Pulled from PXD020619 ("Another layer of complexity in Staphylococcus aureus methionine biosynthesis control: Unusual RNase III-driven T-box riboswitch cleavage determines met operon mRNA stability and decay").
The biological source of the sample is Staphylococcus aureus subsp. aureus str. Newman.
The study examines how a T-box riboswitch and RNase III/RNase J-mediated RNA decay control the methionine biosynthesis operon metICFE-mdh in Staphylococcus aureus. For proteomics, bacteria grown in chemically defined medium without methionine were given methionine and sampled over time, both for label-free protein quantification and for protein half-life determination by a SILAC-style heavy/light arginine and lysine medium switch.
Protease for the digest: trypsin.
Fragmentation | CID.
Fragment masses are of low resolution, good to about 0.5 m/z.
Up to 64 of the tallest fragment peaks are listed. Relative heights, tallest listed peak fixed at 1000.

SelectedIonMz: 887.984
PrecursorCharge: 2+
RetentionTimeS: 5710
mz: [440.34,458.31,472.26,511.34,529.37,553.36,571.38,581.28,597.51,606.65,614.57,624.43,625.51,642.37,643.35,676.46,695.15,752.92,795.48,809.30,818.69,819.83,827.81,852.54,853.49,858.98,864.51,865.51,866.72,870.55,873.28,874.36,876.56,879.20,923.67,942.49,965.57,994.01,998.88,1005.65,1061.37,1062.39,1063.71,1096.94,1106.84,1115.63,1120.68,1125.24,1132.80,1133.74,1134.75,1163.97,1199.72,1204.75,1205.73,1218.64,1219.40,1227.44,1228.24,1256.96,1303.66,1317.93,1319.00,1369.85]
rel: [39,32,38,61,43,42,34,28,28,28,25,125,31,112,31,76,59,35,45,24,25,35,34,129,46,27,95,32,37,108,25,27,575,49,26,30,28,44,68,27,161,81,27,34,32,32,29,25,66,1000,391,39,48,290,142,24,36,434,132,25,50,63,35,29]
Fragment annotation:
b5-H2O: 440.34
b5: 458.31
y4: 472.26
b6-H2O: 553.36
b6: 571.38
b7-H2O: 624.43
b7-H2O M+1: 625.51
b7: 642.37
b7 M+1: 643.35
y7: 795.48
y8: 852.54
y8 M+1: 853.49
b10: 923.67
y9: 965.57
y11-H2O: 1115.63
y11: 1133.74
y11 M+1: 1134.75
y12: 1204.75
y12 M+1: 1205.73
y13: 1317.93
y13 M+1: 1319.00
Sequence: TGIDALAPALGSVHGPYK[Label:13C(6)15N(2)] 99%
Chemical formula: C74[13C]6H127N19[15N]2O24
Share of listed intensity explained: 48%
Protein match: Fructose-bisphosphate aldolase (fba, P67477)
Residues: 168-185
Measured neutral mass: 1773.953 Da
Order taken from the database: T1-A5, P8-A9, S12-H14, G15-K18